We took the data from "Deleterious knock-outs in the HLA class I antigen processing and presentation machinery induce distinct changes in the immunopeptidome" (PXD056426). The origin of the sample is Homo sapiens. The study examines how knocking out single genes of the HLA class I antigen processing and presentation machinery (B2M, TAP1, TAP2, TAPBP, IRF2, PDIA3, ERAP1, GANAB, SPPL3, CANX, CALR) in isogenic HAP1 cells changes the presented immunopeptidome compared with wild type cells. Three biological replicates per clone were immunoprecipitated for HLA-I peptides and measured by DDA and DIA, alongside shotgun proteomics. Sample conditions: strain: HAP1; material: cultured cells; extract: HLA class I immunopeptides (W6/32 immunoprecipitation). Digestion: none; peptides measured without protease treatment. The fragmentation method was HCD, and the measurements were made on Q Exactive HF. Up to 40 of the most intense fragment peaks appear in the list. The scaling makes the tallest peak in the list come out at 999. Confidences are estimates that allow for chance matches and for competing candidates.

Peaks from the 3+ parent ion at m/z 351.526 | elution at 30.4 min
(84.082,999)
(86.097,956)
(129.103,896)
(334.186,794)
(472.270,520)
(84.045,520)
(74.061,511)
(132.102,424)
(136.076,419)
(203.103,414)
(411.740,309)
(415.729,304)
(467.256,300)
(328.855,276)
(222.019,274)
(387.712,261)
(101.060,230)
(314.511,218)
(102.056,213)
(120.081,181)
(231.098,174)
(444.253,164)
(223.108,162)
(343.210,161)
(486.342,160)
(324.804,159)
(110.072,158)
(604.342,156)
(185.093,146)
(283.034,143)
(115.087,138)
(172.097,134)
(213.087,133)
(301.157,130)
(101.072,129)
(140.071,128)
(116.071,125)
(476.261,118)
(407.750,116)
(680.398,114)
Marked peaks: 132.102 [y1 +L], 680.398 [y5], 411.740 [y7++ +AA], 476.261 [y8++ +E], 231.098 [b2 +TE], 467.256 [y8-H2O++], 213.087 [b2-H2O], 74.061 [a1], 203.103 [a2], 84.045 [imm E-H2O], 84.082 [imm K-NH3], 86.097 [imm L/I], 102.056 [imm E], 136.076 [imm Y]
Top hit: TEAAKKEYL, 99%
Modifications: none; Formula: C47H77N11O16; Matched intensity: 47%; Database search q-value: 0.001; Order not fixed by the main ion series: K5-Y8